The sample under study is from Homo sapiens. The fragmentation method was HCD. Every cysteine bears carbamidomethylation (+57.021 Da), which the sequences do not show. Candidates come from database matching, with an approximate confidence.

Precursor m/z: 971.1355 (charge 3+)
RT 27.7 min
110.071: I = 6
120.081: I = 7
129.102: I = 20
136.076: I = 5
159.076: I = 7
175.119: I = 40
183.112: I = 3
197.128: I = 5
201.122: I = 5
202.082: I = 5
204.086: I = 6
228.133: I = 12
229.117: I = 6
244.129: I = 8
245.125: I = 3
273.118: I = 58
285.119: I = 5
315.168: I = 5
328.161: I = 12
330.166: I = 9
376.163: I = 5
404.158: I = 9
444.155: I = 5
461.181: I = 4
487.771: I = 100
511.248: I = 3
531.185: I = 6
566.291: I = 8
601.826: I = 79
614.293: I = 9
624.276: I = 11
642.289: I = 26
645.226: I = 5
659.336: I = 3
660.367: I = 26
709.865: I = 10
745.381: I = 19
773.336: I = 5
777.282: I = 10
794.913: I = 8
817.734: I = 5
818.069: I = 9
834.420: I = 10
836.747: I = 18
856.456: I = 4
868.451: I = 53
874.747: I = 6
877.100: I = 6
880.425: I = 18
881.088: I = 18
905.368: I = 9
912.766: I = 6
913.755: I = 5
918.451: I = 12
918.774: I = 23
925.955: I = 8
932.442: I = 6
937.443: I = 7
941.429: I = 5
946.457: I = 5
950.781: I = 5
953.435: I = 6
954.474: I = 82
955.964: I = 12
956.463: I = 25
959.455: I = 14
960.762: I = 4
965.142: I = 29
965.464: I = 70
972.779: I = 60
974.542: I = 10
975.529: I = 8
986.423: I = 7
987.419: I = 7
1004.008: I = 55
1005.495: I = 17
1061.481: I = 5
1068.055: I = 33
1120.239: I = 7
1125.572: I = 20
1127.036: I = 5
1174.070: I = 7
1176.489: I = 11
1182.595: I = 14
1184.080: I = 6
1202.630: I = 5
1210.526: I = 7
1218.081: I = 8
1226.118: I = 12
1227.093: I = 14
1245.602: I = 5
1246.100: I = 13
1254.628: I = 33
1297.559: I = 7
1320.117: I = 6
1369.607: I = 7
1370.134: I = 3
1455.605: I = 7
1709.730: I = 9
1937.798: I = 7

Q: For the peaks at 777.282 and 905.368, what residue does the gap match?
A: The gap equals 128.086 and corresponds to lysine (K), which has a residue mass of 128.095.

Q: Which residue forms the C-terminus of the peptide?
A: R = arginine.

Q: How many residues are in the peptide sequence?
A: Length: 28 residues.

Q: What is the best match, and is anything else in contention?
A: TGNMGSNDKVGDFVATDLDTGRPSTTVR (prob. 0.99)

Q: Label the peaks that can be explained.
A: imm. F = 120.08 | b_2+ = 159.08 | y_1+ = 175.12 | int. TV-H2O = 183.11 | int. TV = 201.12 | int. SN = 202.08 | int. DL = 229.12 | int. DK = 244.13 | a_3+ = 245.13 | b_3+ = 273.12 | int. TDL = 330.17 | a_4+ = 376.16 | b_4+ = 404.16 | b_5-NH3+ = 444.16 | b_5+ = 461.18 | y_9++ = 487.77 | b_6-NH3+ = 531.19 | y_11++ = 601.83 | b_7-NH3+ = 645.23 | y_12++ = 659.34 | y_6+ = 660.37 | y_13++ = 709.87 | y_14++ = 745.38 | b_8+ = 777.28 | y_15++ = 794.91 | y_8-NH3+ = 856.46 | y_16++ = 868.45 | y_25+++ = 880.43 | b_9+ = 905.37 | y_17++ = 925.96 | y_27+++ = 937.44 | y_18++ = 954.47 | p-NH3+++ = 965.46 | y_9+ = 974.54 | b_10-H2O+ = 986.42 | b_10-NH3+ = 987.42 | y_19++ = 1004.01 | y_20++ = 1068.06 | y_21++ = 1125.57 | y_22-NH3++ = 1174.07 | b_12+ = 1176.49 | y_22++ = 1182.60 | y_11+ = 1202.63 | y_23++ = 1226.12 | y_24-H2O++ = 1245.60 | y_24-NH3++ = 1246.10 | y_24++ = 1254.63 | y_25++ = 1320.12 | b_17+ = 1709.73